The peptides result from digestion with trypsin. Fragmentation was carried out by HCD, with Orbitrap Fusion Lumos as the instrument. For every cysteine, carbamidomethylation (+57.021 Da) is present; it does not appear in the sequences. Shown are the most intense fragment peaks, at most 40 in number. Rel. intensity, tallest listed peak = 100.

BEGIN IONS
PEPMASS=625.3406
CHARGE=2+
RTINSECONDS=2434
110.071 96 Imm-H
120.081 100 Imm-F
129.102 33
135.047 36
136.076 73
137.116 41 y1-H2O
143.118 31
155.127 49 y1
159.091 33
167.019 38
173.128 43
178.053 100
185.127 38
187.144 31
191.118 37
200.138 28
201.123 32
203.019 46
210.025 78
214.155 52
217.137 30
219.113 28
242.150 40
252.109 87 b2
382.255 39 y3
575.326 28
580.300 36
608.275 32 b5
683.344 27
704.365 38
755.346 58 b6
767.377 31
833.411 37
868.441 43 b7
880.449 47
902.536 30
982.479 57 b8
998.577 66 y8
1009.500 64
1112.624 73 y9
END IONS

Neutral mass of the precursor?
That works out to 1248.667 Da: (m/z − 1.00728) × 2.

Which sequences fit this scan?
1. HNLQDFINIK(+8.01) (near certain)

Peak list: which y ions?
y1, y3, y8 and y9.

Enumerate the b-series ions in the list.
b2, b5, b6, b7 and b8.

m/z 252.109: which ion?
That peak, m/z 252.109, is b2: the first 2 residues (HN), charge 1+.

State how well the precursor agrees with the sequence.
The m/z calculates to 625.3426, so the error is -3.2 ppm.